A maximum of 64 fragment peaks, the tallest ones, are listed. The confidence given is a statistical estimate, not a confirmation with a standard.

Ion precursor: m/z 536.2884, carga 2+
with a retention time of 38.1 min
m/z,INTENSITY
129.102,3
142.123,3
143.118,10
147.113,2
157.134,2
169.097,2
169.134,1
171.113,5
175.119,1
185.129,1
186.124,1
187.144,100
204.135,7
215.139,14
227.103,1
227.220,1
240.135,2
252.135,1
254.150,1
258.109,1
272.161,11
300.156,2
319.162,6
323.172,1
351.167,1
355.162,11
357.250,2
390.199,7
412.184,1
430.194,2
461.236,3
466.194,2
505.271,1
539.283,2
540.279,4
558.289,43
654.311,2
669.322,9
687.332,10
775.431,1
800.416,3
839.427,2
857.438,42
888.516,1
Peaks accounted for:
147.113: y1 +K
204.135: y2 +G
319.162: y3 +D
390.199: y4 +A
461.236: y5 +A
558.289: y6 +P
687.332: y7 +E
800.416: y8 +I
857.438: y9 +G
215.139: b2 +TI
272.161: b3 +G
129.102: y1-H2O
186.124: y2-H2O
540.279: y6-H2O
669.322: y7-H2O
839.427: y9-H2O
254.150: b3-H2O
187.144: a2
143.118: IG-CO internal
169.097: PA internal
171.113: IG internal
227.103: EP internal
240.135: PAA internal
258.109: AAD internal
300.156: GIE internal
355.162: PAAD internal
412.184: PAADG internal
Potential peptides:
- TIGIEPAADGK | 99%
Chemical formula: C46H78N12O17
Bond coverage: 9 of 10
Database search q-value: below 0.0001
Taxon: Danio rerio
Residues the ladder does not order: T1-I2

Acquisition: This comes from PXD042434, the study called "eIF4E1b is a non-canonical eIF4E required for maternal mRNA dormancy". Taxon: Danio rerio. Digestion of the proteins employed trypsin. The experiment used HCD for fragmentation.